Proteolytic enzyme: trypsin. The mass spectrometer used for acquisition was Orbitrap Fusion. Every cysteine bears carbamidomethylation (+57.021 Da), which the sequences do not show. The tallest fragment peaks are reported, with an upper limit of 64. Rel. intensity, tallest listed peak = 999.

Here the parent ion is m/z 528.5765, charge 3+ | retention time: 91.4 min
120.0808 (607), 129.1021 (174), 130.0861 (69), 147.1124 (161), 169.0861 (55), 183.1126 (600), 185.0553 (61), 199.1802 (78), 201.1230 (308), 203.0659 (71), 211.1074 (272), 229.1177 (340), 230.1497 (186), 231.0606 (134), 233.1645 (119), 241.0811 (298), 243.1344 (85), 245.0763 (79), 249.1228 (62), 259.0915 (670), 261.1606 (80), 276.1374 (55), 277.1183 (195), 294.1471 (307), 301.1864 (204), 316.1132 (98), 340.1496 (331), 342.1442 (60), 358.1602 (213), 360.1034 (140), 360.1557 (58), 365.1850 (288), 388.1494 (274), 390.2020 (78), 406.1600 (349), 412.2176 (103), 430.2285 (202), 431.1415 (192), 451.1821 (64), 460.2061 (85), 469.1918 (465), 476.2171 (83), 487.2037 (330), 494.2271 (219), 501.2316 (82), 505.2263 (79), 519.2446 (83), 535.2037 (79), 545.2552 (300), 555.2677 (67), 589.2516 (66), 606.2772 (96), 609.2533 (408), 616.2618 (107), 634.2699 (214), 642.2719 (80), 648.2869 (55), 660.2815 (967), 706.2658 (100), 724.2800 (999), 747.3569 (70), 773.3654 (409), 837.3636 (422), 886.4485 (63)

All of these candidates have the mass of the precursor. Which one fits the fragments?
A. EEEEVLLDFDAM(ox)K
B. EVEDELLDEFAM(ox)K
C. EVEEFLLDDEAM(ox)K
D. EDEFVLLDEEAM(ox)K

EVEEFLLDDEAM(ox)K, candidate C. How many b and y ions does each candidate match? 4 for A, 5 for B, 12 for C and 5 for D.

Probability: 0.99
What each peak is: 147.11 [y(1)], 294.15 [y(2)], 365.19 [y(3)], 494.23 [y(4)], 609.25 [y(5)], 724.28 [y(6)], 837.36 [y(7)], 229.12 [b(2)], 358.16 [b(3)], 487.20 [b(4)], 634.27 [b(5)], 747.36 [b(6)], 129.10 [y(1)-18], 130.09 [y(1)-17], 230.15 [y(2)-64], 276.14 [y(2)-18], 277.12 [y(2)-17], 301.19 [y(3)-64], 430.23 [y(4)-64], 476.22 [y(4)-18], 545.26 [y(5)-64], 660.28 [y(6)-64], 706.27 [y(6)-18], 773.37 [y(7)-64], 886.45 [y(8)-64], 211.11 [b(2)-18], 340.15 [b(3)-18], 469.19 [b(4)-18], 616.26 [b(5)-18], 201.12 [a(2)], 606.28 [a(5)], 203.07 [internal-DD-28], 231.06 [internal-DD], 233.16 [internal-FL-28], 241.08 [internal-EE-18], 245.08 [internal-DE], 259.09 [internal-EE], 261.16 [internal-FL], 316.11 [internal-DEA], 360.10 [internal-DDE], 388.15 [internal-EEF-18], 390.20 [internal-EFL], 406.16 [internal-EEF], 431.14 [internal-DDEA], 505.23 [internal-VEEF], 519.24 [internal-EEFL], 120.08 [immonium F]